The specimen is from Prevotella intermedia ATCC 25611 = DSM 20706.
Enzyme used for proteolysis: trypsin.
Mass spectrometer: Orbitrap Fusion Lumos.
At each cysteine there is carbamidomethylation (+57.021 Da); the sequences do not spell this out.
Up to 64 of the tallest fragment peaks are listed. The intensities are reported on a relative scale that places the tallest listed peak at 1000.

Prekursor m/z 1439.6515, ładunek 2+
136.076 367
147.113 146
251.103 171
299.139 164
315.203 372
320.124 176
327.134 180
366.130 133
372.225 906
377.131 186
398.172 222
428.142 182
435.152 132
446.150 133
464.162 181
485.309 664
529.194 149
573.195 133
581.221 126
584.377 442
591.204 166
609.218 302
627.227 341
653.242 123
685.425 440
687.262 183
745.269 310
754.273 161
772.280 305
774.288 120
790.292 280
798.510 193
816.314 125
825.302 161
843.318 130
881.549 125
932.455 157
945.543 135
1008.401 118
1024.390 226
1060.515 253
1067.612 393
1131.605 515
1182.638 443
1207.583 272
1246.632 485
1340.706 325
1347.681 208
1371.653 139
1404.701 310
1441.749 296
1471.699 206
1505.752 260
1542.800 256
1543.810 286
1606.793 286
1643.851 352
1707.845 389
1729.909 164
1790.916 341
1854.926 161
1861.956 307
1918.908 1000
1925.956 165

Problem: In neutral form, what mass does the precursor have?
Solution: 2877.288 Da, calculated as (m/z − 1.00728) × 2.

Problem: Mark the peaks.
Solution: y1+ +K 147.113, y3+ +PA 315.203, y4+ +G 372.225, y5+ +L 485.309, y6+ +V 584.377, y7+ +T 685.425, y8+ +L 798.510, y9+ +M(ox) 945.543, y11+ +GE 1131.605, y12+ +N(deam) 1246.632, y13+ +T 1347.681, y14+ +G 1404.701, y15+ +T 1505.752, y16+ +T 1606.793, y17+ +T 1707.845, y18+ +F 1854.926, y19+ +A 1925.956, b2+ +YS 251.103, b6+ 627.227, b7+ +Y 790.292, b9+ +YA 1024.390, y9-CH4SO+ 881.549, y11-CH4SO+ 1067.612, y12-CH4SO+ 1182.638, y14-CH4SO+ 1340.706, y15-CH4SO+ 1441.749, y16-CH4SO+ 1542.800, y17-CH4SO+ 1643.851, y18-CH4SO+ 1790.916, y19-CH4SO+ 1861.956, b3-H2O+ 320.124, b6-H2O+ 609.218, b7-H2O+ 772.280, internal YY-CO 299.139, internal YY 327.134, internal SDY 366.130, internal SSSD 377.131, internal YYA 398.172, internal SDYY 529.194, imm Y 136.076, y16-CH4SO+ iso1 1543.810

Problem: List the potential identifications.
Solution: YSSSSDYYAFTTTGTN(deam)GEM(ox)LTVLGPAK
Posterior probability: 99%

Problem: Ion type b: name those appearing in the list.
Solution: b2, b6, b7 and b9.

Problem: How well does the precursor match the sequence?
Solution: The calculated value is m/z 1439.6524, and the resulting error is -0.6 ppm.

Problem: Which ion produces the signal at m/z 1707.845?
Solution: What appears at m/z 1707.845 is y17+, namely the last 17 residues (TTTGTNGEMLTVLGPAK), charge 1+.

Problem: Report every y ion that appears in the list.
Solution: y1, y3, y4, y5, y6, y7, y8, y9, y11, y12, y13, y14, y15, y16, y17, y18 and y19.